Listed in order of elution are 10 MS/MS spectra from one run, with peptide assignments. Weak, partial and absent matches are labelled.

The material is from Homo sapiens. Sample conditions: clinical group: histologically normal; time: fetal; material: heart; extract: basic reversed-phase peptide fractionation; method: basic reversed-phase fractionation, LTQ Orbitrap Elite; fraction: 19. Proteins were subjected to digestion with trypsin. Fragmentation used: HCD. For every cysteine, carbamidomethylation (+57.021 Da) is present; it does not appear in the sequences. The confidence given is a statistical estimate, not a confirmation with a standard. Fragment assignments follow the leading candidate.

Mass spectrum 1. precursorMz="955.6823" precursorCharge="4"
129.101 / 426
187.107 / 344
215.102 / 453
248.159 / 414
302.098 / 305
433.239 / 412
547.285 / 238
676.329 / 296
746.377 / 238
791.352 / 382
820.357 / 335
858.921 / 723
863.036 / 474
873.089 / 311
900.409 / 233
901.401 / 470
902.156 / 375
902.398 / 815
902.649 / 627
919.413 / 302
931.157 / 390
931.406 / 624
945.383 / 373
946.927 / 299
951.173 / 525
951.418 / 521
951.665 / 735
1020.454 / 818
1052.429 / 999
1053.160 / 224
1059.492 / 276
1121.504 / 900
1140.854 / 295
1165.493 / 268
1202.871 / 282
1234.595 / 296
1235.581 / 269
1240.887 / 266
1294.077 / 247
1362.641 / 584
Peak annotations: 248.159 y(2) +TK | 433.239 y(4) +GQ | 547.285 y(5) +N | 676.329 y(6) +E | 791.352 y(7) +D | 919.413 y(8) +Q | 1020.454 y(9) +T | 1121.504 y(10) +T | 1234.595 y(11) +L | 1362.641 y(13) +GA | 858.921 y(16)^2 +PEK | 873.089 y(24)^3 | 902.156 y(33)^4 | 1240.887 y(34)^3 +D | 215.102 b(2) +VD | 1052.429 b(19)^2 | 1165.493 b(21)^2 +PE | 900.409 b(25)^3 | 129.101 y(1)-H2O | 901.401 y(8)-H2O | 902.398 y(8)-NH3 | 187.107 a(2) | 951.173 precursor-H2O^4 | 951.418 precursor-NH3^4 | 302.098 int(DGE) | 951.665 precursor-NH3^4+i
Proposed peptide: VDGEDEEGKEDGREEGKEDPEKGALTTQDENGQTK
Probability: 90%

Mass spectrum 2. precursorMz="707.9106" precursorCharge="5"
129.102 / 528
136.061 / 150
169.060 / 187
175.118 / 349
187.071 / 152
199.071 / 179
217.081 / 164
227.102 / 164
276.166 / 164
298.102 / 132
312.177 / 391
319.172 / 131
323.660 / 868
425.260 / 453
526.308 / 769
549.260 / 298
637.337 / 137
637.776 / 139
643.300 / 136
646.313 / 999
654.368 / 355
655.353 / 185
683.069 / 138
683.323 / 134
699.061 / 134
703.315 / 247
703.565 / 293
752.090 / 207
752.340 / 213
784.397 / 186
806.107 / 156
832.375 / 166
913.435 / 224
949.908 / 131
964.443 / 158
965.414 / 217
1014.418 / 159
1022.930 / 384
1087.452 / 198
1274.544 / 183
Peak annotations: 175.118 y(1) +R | 276.166 y(2) +T | 549.260 y(5) +GSE | 646.313 y(6) +P | 323.660 y(6)^2 | 832.375 y(8) +GE | 1274.544 y(12) | 637.776 y(12)^2 | 964.443 y(18)^2 | 643.300 y(18)^3 | 187.071 b(2) +EG | 1087.452 b(31)^3 | 169.060 b(2)-H2O | 298.102 b(3)-H2O | 965.414 b(18)-H2O^2 | 199.071 int(ES-H2O) | 217.081 int(ES) | 227.102 int(PE)
Proposed peptide: EGESEM[Oxidation]EGGSEREGKPEIEGKPESEGEPGSETR
Probability: 90%
Another precursor seems to contribute: KAAQQQEEQEEKEEEDDEQTLHR, 4+, precursor 707.57. Ions: 312.177 y(2) | 425.260 y(3) | 526.308 y(4) | 654.368 y(5) | 655.353 b(6) | 784.397 b(7) | 913.435 b(8)

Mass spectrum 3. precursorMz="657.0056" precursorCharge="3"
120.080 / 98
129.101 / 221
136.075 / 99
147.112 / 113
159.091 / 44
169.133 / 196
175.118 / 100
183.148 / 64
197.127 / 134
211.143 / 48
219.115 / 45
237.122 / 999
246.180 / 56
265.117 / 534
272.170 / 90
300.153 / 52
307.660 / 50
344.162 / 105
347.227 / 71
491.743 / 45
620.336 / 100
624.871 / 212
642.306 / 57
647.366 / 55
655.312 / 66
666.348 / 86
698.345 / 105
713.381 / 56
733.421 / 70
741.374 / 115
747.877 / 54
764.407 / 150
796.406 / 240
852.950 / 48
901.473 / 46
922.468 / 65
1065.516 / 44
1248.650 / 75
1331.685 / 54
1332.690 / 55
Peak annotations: 147.112 y(1) +K | 246.180 y(2) +V | 347.227 y(3) +T | 620.336 y(5) +SW | 733.421 y(6) +L | 1248.650 y(11) | 698.345 y(12)^2 +M[Oxidation] | 747.877 y(13)^2 +V | 796.406 y(14)^2 +P | 852.950 y(15)^2 +I | 265.117 b(2) +TY | 129.101 y(1)-H2O | 1331.685 y(12)-CH4SO | 666.348 y(12)-CH4SO^2 | 764.407 y(14)-CH4SO^2 | 237.122 a(2) | 169.133 int(PV-CO) | 183.148 int(IP-CO) | 197.127 int(PV) | 211.143 int(IP) | 344.162 int(PVM[Oxidation]) | 136.075 imm(Y) | 159.091 imm(W) | 1332.690 y(12)-CH4SO+i
Proposed peptide: TYIPVM[Oxidation]SGENKLSWTVK
Probability: 99%

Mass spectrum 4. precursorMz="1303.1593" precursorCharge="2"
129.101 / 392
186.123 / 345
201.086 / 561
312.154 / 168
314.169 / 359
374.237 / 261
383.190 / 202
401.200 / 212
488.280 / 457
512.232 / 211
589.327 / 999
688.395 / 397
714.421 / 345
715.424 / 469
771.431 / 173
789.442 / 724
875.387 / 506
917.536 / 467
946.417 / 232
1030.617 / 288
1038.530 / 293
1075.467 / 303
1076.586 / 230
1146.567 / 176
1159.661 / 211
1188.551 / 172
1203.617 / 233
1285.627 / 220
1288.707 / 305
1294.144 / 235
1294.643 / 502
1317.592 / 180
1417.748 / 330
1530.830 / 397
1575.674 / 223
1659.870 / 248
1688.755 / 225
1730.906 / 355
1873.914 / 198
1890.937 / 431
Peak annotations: 374.237 y(3) +NLK | 488.280 y(4) +N | 589.327 y(5) +T | 688.395 y(6) +V | 789.442 y(7) +T | 917.536 y(8) +K | 1030.617 y(9) +L | 1159.661 y(10) +E | 1288.707 y(11) +E | 1417.748 y(12) +E | 1530.830 y(13) +L | 1659.870 y(14) +E | 1730.906 y(15) +A | 1890.937 y(16) +C | 1038.530 y(18)^2 +GK | 1146.567 y(20)^2 +SE | 201.086 b(2) +AE | 314.169 b(3) +L | 401.200 b(4) +S | 875.387 b(8) | 946.417 b(9) +A | 1075.467 b(10) +E | 1188.551 b(11) +L | 1317.592 b(12) +E | 1575.674 b(14) +EE | 1688.755 b(15) +L | 129.101 y(1)-H2O | 771.431 y(7)-H2O | 1873.914 y(16)-NH3 | 383.190 b(4)-H2O | 512.232 b(5)-H2O | 1294.144 precursor-H2O^2 | 1294.643 precursor-NH3^2 | 186.123 int(GK)
Proposed peptide: AELSEGKCAELEEELKTVTNNLK
Probability: 99%

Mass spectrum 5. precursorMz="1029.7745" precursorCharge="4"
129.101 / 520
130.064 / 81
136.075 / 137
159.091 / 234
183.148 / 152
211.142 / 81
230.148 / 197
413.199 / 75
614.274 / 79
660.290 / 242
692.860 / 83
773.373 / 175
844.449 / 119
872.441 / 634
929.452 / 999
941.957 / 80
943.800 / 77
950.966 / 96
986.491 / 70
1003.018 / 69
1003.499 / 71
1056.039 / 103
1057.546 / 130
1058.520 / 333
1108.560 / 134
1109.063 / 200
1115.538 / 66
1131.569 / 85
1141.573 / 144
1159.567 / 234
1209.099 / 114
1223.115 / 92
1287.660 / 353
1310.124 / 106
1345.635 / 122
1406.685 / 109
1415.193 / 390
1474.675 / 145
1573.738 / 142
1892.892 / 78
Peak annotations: 929.452 y(8) | 1057.546 y(9) +K | 1345.635 y(11) +CQ | 1474.675 y(12) +E | 1573.738 y(13) +V | 1892.892 y(16) +GYV | 1003.499 y(17)^2 +L | 1108.560 y(19)^2 +PI | 1209.099 y(22)^2 +GGS | 1310.124 y(24)^2 +SD | 1415.193 y(26)^2 +PL | 943.800 y(26)^3 | 986.491 y(27)^3 +K | 660.290 b(6) | 773.373 b(7) +L | 872.441 b(8) +V | 1058.520 b(9) +W | 1159.567 b(10) +T | 1287.660 b(11) +K | 692.860 b(12)^2 +P | 950.966 b(18)^2 | 1056.039 b(20)^2 +PI | 1406.685 y(26)-NH3^2 | 941.957 b(18)-H2O^2 | 844.449 a(8) | 1131.569 a(10) | 183.148 int(PL-CO) | 211.142 int(PL) | 230.148 int(TK) | 413.199 int(PLSD) | 136.075 imm(Y) | 159.091 imm(W) | 1109.063 y(19)^2+i
Proposed peptide: SRETADLVWTKPLSDGGSPILGYVVECQKPGTAQWNR
Probability: 90%

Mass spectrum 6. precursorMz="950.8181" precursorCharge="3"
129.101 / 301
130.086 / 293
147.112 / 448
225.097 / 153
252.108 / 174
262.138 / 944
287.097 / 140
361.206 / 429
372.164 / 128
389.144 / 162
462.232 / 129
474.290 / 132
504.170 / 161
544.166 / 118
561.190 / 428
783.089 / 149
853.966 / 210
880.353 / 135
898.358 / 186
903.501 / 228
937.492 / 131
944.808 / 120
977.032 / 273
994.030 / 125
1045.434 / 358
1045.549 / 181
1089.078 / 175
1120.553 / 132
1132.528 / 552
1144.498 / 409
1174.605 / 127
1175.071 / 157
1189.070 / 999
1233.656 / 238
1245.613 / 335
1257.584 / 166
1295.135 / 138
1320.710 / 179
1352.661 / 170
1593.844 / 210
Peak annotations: 147.112 y(1) +K | 262.138 y(2) +D | 361.206 y(3) +V | 474.290 y(4) +I | 1320.710 y(11) | 1593.844 y(14) +SSV | 853.966 y(15)^2 +I | 903.501 y(16)^2 +V | 977.032 y(17)^2 +F | 1089.078 y(19)^2 +SH | 389.144 b(3) +[Gln->pyro-Glu]-QYN | 504.170 b(4) +D | 561.190 b(5) +G | 898.358 b(8) +LSH | 1045.434 b(9) +F | 1144.498 b(10) +V | 1257.584 b(11) +I | 1132.528 b(20)^2 | 1189.070 b(21)^2 +L | 1245.613 b(22)^2 +I | 1295.135 b(23)^2 +V | 1352.661 b(24)^2 +D | 129.101 y(1)-H2O | 130.086 y(1)-NH3 | 544.166 b(5)-NH3 | 880.353 b(8)-H2O | 944.808 precursor-H2O^3 | 225.097 int(SH) | 287.097 int(NDG) | 372.164 int(SHF)
Proposed peptide: [Gln->pyro-Glu]-QYNDGLSHFVISSVSPTRYELIVDK
Probability: 99%

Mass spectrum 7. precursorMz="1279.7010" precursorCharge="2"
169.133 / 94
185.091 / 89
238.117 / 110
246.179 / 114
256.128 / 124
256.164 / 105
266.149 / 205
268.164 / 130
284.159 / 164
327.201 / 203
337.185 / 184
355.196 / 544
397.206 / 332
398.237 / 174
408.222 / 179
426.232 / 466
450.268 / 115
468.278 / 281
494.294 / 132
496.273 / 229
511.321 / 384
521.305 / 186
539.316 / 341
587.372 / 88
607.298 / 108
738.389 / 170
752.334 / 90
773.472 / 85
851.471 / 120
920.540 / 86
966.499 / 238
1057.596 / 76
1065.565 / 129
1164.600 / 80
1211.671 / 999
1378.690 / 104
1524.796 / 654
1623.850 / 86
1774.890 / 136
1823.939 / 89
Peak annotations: 246.179 y(2) +VK | 587.372 y(5) +LLD | 773.472 y(7) +SV | 920.540 y(8) +F | 1057.596 y(9) +H | 1211.671 y(11) +PG | 1524.796 y(14) +PTD | 1623.850 y(15) +V | 1823.939 y(17) +AQ[Deamidated] | 256.128 b(3) +APS | 355.196 b(4) +V | 426.232 b(5) +A | 539.316 b(6) +L | 238.117 b(3)-H2O | 337.185 b(4)-H2O | 408.222 b(5)-H2O | 521.305 b(6)-H2O | 327.201 a(4) | 398.237 a(5) | 511.321 a(6) | 185.091 int(PS) | 266.149 int(PSV-H2O) | 268.164 int(PVA) | 284.159 int(PSV) | 397.206 int(PVAQ[Deamidated]) | 468.278 int(PSVAL) | 496.273 int(PVAQ[Deamidated]V)
Proposed peptide: APSVALPVAQ[Deamidated]VPTDPGHFSVLLDVK
Probability: 75%
Other candidates: APSVALPVAQVPTDPGHFSVLLDVK isolated at M+1, probability 20%

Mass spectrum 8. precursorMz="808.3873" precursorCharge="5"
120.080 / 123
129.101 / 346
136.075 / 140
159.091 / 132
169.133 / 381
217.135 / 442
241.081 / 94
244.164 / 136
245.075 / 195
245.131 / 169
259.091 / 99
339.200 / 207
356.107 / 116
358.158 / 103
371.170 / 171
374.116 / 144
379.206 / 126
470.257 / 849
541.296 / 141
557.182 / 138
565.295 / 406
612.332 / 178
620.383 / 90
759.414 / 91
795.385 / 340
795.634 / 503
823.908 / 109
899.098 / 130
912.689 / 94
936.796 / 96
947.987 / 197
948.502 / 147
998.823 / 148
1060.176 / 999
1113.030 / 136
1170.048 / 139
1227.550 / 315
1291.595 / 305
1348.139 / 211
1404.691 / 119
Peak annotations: 379.206 y(3) +FGR | 620.383 y(5) +KI | 1170.048 y(19)^2 | 1227.550 y(20)^2 +D | 1291.595 y(21)^2 +K | 1348.139 y(22)^2 +I | 899.098 y(22)^3 | 1404.691 y(23)^2 +I | 936.796 y(23)^3 | 998.823 y(24)^3 +W | 1060.176 y(26)^3 +PS | 245.131 b(2) +LM | 217.135 a(2) | 241.081 int(EE-H2O) | 245.075 int(ED) | 259.091 int(EE) | 356.107 int(EED-H2O) | 358.158 int(DEL) | 371.170 int(PSW) | 374.116 int(EED) | 120.080 imm(F) | 159.091 imm(W)
Proposed peptide: LMEEDELPSWIIKDDAEVERLTCEEEEEKIFGR
Probability: 90%

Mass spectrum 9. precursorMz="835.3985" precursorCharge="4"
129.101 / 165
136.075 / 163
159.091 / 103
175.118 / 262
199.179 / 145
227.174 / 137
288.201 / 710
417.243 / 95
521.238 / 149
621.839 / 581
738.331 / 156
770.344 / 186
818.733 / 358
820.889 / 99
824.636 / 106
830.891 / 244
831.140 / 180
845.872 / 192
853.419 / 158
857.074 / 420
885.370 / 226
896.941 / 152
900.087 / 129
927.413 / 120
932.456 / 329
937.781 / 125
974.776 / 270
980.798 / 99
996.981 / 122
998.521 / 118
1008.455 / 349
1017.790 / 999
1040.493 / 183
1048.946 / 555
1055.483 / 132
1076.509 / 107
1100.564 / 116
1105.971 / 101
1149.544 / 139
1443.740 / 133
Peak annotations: 175.118 y(1) +R | 288.201 y(2) +I | 417.243 y(3) +E | 621.839 y(10)^2 | 853.419 y(14)^2 | 896.941 y(15)^2 +S | 932.456 y(16)^2 +A | 996.981 y(17)^2 +E | 1040.493 y(18)^2 +S | 1149.544 y(20)^2 +FA | 818.733 y(21)^3 +R | 857.074 y(22)^3 +D | 900.087 y(23)^3 +E | 937.781 y(24)^3 +L | 980.798 y(25)^3 +E | 1076.509 y(27)^3 +MR | 770.344 b(6) | 885.370 b(7) +D | 521.238 b(8)^2 +R | 738.331 b(12)^2 | 845.872 b(15)^2 +ASG | 1048.946 b(18)^2 +YQD | 1105.971 b(19)^2 +N | 974.776 b(25)^3 | 1017.790 b(26)^3 +E | 1055.483 b(27)^3 +I | 998.521 y(8)-NH3 | 830.891 precursor-H2O^4 | 831.140 precursor-NH3^4 | 136.075 imm(Y)
Proposed peptide: [Gln->pyro-Glu]-QMRELEDRFASEASGYQDNIARLEEEIR
Probability: 99%

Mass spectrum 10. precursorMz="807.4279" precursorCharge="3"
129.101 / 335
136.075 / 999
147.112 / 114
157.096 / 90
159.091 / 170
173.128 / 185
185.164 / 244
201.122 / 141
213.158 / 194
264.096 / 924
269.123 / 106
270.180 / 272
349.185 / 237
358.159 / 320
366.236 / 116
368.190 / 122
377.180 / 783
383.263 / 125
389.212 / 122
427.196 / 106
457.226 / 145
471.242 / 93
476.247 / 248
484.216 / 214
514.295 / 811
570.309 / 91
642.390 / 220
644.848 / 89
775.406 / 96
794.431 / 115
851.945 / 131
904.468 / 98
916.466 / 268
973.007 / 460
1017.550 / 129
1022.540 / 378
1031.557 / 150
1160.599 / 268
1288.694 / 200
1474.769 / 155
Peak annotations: 147.112 y(1) +K | 514.295 y(5) | 642.390 y(6) +K | 1031.557 y(9) +NFQ | 1160.599 y(10) +E | 1288.694 y(11) +K | 644.848 y(11)^2 | 1474.769 y(12) +W | 794.431 y(13)^2 +L | 851.945 y(14)^2 +D | 916.466 y(15)^2 +E | 973.007 y(16)^2 +I | 1022.540 y(17)^2 +V | 264.096 b(2) +[Carbamyl]-GY | 377.180 b(3) +I | 476.247 b(4) +V | 129.101 y(1)-H2O | 349.185 a(3) | 185.164 int(IV-CO) | 213.158 int(IV) | 269.123 int(PGN) | 358.159 int(IED) | 368.190 int(PGNV) | 457.226 int(VIED) | 471.242 int(IEDL) | 136.075 imm(Y) | 159.091 imm(W)
Proposed peptide: [Carbamyl]-GYIVIEDLWKENFQKPGNVK
Probability: 99%